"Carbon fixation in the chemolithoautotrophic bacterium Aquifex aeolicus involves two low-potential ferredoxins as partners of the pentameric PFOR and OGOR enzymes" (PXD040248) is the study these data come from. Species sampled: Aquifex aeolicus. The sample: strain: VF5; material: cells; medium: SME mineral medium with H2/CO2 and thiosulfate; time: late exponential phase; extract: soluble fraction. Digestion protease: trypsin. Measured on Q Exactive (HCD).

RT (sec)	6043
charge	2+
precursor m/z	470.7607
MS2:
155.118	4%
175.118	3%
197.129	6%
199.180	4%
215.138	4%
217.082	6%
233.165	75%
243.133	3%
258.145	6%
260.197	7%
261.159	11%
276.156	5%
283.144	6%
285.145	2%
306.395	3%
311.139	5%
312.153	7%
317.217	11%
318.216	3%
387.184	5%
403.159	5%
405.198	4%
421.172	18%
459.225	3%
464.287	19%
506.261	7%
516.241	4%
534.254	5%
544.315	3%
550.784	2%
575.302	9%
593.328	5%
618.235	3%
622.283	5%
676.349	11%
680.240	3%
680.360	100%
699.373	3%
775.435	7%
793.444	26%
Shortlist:
1. FLSEFGIK | probable, 95%
Calculated mass: 939.5066 Da
Backbone bonds with an ion: 6 of 7
Organism: Aquifex aeolicus
Observed mass: 939.507 Da
Peak labels: int SE (217.082) | a2 (233.165) | y2 (260.197) | b2 (261.159) | y3 (317.217) | int SEFG (421.172) | b4-H2O (459.225) | y4 (464.287) | y5 (593.328) | y6 (680.360) | y7-H2O (775.435) | y7 (793.444)